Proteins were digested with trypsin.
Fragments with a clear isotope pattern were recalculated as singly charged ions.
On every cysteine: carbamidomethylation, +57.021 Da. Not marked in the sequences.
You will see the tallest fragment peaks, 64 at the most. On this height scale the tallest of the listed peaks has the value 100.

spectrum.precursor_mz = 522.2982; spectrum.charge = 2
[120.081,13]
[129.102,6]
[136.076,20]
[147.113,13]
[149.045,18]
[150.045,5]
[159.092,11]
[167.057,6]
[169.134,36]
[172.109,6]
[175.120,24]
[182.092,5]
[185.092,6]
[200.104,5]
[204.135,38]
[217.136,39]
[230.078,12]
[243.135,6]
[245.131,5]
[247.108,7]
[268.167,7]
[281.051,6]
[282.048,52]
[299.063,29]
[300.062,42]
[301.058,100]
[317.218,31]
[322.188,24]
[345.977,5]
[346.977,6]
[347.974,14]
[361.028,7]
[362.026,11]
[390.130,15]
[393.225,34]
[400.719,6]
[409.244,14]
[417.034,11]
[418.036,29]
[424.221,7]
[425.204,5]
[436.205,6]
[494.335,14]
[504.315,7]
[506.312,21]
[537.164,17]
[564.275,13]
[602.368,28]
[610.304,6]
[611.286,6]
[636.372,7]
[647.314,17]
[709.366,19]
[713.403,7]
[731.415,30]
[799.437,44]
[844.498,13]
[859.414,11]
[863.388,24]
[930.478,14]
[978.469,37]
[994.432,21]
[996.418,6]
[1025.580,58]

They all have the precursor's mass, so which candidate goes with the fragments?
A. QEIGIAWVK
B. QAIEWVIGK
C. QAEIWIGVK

QAIEWVIGK, listed as B. Totals of matched b and y ions: 1 for A, 7 for B and 4 for C.

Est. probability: 0.99
Annotated peaks: 129.102 (y1-H2O) | 147.113 (y1) | 159.092 (Imm-W) | 172.109 (a2) | 182.092 (b2-H2O) | 200.104 (b2) | 204.135 (y2) | 317.218 (y3) | 424.221 (b4-H2O) | 425.204 (b4-NH3) | 602.368 (y5) | 610.304 (b5-H2O) | 611.286 (b5-NH3) | 709.366 (b6-H2O) | 713.403 (y6-H2O) | 731.415 (y6) | 844.498 (y7)